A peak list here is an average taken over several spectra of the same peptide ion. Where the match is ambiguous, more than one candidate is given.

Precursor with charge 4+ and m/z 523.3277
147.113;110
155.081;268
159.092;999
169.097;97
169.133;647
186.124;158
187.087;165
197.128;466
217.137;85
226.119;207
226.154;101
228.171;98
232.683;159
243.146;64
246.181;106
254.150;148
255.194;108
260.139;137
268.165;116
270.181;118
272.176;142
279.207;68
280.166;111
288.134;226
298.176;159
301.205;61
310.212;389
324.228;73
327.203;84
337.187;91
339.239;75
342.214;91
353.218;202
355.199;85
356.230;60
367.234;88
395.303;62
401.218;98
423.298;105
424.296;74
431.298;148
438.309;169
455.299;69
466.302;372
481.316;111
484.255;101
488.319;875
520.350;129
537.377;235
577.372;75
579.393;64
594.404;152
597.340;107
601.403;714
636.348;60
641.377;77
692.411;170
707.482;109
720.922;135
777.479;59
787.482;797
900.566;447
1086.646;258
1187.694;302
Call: VKPVLLGPVTWLWLGKVKG (0.99)
Elemental formula: C104H168N24O21; Theoretical neutral mass: 2089.2816 Da; Backbone bonds with an ion: 12 of 18; Protein match: 5-methyltetrahydropteroyltriglutamate--homocysteine methyltransferase (metE, P25665); Residues: 157-175
Interpreted peaks:
GP internal 155.081
imm. W 159.092
PV-CO internal 169.133
y2-H2O 186.124
PV internal 197.128
KP internal 226.154
b2 228.171
GPV internal 254.150
TW-CO internal 260.139
LGP internal 268.165
PVT-H2O internal 280.166
TW internal 288.134
PVT internal 298.176
y6 2+ 301.205
PVL internal 310.212
GPVT internal 355.199
LGPV internal 367.234
TWL internal 401.218
PVLL internal 423.298
b4 424.296
y4 431.298
KPVL internal 438.309
PVTW internal 484.255
y5 488.319
b5-NH3 520.350
b5 537.377
PVLLGP internal 577.372
PVTWL internal 597.340
y6 601.403
y12 2+ 692.411
b7 707.482
y13 2+ 720.922
y7 787.482
y8 900.566
y9 1086.646
y10 1187.694

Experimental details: Species: Escherichia coli. The technique used to fragment the peptides was HCD.